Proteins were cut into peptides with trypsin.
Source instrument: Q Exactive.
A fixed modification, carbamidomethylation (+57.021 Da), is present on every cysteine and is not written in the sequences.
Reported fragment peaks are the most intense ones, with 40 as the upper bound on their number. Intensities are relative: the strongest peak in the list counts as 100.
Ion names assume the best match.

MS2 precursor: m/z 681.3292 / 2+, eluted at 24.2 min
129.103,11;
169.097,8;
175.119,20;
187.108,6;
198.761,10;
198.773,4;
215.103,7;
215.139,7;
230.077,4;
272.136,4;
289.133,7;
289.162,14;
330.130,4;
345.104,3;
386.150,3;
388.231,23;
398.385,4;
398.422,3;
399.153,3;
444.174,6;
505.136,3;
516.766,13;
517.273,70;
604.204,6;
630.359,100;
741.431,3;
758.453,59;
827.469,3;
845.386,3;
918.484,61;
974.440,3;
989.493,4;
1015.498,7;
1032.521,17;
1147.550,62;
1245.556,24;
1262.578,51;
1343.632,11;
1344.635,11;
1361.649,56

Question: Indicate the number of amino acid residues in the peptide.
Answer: It has 11 residues.

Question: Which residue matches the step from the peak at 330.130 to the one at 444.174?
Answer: A gap of 114.044 fits asparagine (N), residue mass 114.043.

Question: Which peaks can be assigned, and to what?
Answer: {"175.119": "y1", "289.162": "y2", "388.231": "y3", "517.273": "y4", "630.359": "y5", "758.453": "y6", "918.484": "y7", "1032.521": "y8", "516.766": "y8^2", "1147.550": "y9", "1262.578": "y10", "215.103": "b2", "330.130": "b3", "444.174": "b4", "604.204": "b5", "845.386": "b7", "272.136": "y2-17", "741.431": "y6-17", "1015.498": "y8-17", "1245.556": "y10-17", "187.108": "a2", "1361.649": "prec", "230.077": "int DN", "289.133": "int CK", "345.104": "int DDN", "505.136": "int DDNC"}

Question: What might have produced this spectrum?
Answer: VDDNCKLEVNR (confident, 99%)

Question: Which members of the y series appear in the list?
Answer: y1, y2, y3, y4, y5, y6, y7, y8, y9 and y10.